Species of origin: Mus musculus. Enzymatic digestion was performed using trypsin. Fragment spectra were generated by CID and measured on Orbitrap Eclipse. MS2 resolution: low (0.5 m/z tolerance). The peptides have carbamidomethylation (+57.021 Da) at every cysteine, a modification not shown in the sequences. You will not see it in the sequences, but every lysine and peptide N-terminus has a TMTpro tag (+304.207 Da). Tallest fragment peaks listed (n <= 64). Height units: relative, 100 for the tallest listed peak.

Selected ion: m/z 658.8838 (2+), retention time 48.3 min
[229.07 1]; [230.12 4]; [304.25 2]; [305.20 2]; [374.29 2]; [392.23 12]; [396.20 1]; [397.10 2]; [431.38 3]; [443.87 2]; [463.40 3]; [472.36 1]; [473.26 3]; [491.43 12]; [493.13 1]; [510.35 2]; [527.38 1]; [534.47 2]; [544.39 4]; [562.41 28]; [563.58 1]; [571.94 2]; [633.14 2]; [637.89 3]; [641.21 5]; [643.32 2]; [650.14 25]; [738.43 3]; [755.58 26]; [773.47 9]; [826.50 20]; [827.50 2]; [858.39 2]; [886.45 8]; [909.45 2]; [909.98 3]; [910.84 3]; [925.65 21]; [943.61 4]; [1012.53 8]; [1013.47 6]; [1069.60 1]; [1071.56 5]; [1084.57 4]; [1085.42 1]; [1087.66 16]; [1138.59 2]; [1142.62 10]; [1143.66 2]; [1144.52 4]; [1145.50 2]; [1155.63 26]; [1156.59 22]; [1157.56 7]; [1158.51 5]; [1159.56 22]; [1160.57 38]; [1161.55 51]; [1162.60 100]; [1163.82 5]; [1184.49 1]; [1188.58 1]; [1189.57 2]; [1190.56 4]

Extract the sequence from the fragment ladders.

The precursor at m/z 658.8838 with charge 2+ has a neutral mass of 1315.753 Da.

From the C-terminus, the y series, with water plus one proton (19.018) as its origin:
y ion 374.29: +355.27 = a gap, left open
y ion 431.38: +57.09 = G
y ion 755.58: +324.20 = a gap, left open
y ion 826.50: +70.92 = A
y ion 925.65: +99.15 = V
Delta mass, final y ion to intact peptide (MH+): 391.11 = S with the terminal +304.21

b ladder from the N-terminus, baseline proton = 1.007:
b1 392.23: +391.22 = S with the terminal +304.21
b2 491.43: +99.20 = V
b3 562.41: +70.98 = A
b5 773.47: +211.06 = a gap that could be N + P
b6 886.45: +112.98 = L/I
b7 943.61: +57.16 = G
b8 1071.56: +127.95 = Q
b9 1142.62: +71.06 = A
Step from the last b ion to MH+ less water: 156.13 = R

Result: SVA[gap 211.06]LGQAR, incomplete where a mass is shown. Leu and Ile weigh the same, so both are written L.

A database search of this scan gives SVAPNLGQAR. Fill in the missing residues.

211.06 = PN (calculated 211.096)
Peptide mass: 1315.753 Da (calculated).

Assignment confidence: confident
Marked peaks: 374.29 y3+, 431.38 y4+, 755.58 y7+, 826.50 y8+, 925.65 y9+, 392.23 b1+, 491.43 b2+, 562.41 b3+, 773.47 b5+, 886.45 b6+, 943.61 b7+, 1071.56 b8+, 1142.62 b9+, 738.43 y7-NH3+, 473.26 b2-H2O+, 650.14 prec-H2O++, 563.58 b3+ M+1, 827.50 y8+ M+1, 1143.66 b9+ M+1